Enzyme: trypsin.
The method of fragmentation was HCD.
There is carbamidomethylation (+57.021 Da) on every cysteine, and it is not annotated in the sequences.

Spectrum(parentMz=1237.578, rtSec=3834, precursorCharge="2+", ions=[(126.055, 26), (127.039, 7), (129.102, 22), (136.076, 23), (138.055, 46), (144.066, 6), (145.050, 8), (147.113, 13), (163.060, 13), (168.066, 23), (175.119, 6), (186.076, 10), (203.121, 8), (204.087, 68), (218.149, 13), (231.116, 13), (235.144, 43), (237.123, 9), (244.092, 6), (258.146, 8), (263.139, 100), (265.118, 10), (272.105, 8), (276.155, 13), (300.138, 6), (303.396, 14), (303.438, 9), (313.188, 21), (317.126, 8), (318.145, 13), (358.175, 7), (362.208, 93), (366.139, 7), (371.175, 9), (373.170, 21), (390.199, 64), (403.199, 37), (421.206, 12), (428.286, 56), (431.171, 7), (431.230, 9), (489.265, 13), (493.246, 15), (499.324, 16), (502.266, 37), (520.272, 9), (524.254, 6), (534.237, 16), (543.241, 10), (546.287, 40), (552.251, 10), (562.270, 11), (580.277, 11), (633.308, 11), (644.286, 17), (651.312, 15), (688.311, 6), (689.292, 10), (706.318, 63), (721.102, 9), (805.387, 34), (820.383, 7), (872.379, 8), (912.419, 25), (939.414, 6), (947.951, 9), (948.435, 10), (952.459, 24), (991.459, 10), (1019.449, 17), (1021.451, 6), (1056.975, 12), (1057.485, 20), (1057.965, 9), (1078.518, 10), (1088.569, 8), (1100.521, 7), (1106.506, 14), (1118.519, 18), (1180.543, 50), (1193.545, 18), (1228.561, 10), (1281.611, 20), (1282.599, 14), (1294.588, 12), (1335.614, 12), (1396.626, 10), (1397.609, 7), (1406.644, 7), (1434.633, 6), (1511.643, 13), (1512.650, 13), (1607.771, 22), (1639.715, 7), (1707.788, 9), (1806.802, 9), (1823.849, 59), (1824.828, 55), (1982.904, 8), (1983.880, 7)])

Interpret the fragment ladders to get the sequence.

From precursor m/z 1237.578 and charge 2+, the neutral mass comes to 2473.141 Da.

y series from the C-terminal end, starting value H2O + H+ (19.018):
y1 147.113: +128.095 = K
y2 276.155: +129.042 = E
y3 390.199: +114.044 = N
y4 489.265: +99.066 = V
y5 546.287: +57.022 = G
y6 706.318: +160.031 = C(+57.02)
y7 805.387: +99.069 = V
y8 952.459: +147.072 = F
y10 1180.543: +228.084 = a gap (could be M + P, or N + N, in either order)
y12 1396.626: +216.083 = a gap (could be D + T, or E + S, in either order)
y13 1511.643: +115.017 = D
Going from the last y ion to the whole peptide (MH+): 962.51 = a gap, not read here

Here is the b series, read from the N-terminus and starting from a proton (1.007):
b2 263.139: +262.132 = a gap (could be V + Y, in either order)
b3 362.208: +99.069 = V
b4 493.246: +131.038 = M
b5 580.277: +87.031 = S
b6 651.312: +71.035 = A
b 1078.518: +427.206 = a gap, not read here
b 1193.545: +115.027 = D
b 1294.588: +101.043 = T

Given the precursor mass, the b ion at 651.312 and the y ion at 1511.643 break bonds that are 312.20 apart: a gap consistent with R + R

These steps get as far as [262.132 Da]VMSA[312.20 Da]DDT[228.084 Da]FVCGVNEK, leaving the gaps open.

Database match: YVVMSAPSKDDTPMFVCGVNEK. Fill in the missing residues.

262.132: YV, 262.132 by calculation
312.20: PSK, 312.180 by calculation
228.084: PM, 228.093 by calculation
Calculated mass 2473.133 Da; observed 2473.141 Da.

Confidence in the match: very high, 99%
Peak assignments: 129.10 -> y1-H2O; 136.08 -> Y immonium; 147.11 -> y1; 203.12 -> int VM-CO; 231.12 -> int VM; 235.14 -> a2; 244.09 -> int NE; 258.15 -> y2-H2O; 263.14 -> b2; 276.16 -> y2; 300.14 -> int VMS-H2O; 313.19 -> int PSK; 317.13 -> int VCG; 318.15 -> int VMS; 362.21 -> b3; 373.17 -> y3-NH3; 390.20 -> y3; 431.17 -> int CGVN; 489.27 -> y4; 493.25 -> b4; 543.24 -> int PSKDD; 546.29 -> y5; 562.27 -> b5-H2O; 580.28 -> b5; 633.31 -> b6-H2O; 644.29 -> int PSKDDT; 651.31 -> b6; 688.31 -> y6-H2O; 689.29 -> y6-NH3; 706.32 -> y6; 805.39 -> y7; 820.38 -> y14^2+; 912.42 -> y16^2+; 939.41 -> y17-NH3^2+; 947.95 -> y17^2+; 952.46 -> y8; 991.46 -> y18^2+; 1056.98 -> y19^2+; 1057.49 -> y19^2+ 13C; 1078.52 -> b10; 1106.51 -> y20^2+; 1180.54 -> y10; 1193.55 -> b11; 1228.56 -> precursor-H2O^2+; 1281.61 -> y11; 1294.59 -> b12; 1396.63 -> y12; 1511.64 -> y13; 1512.65 -> y13 13C; 1639.72 -> y14; 1806.80 -> y16-NH3; 1823.85 -> y16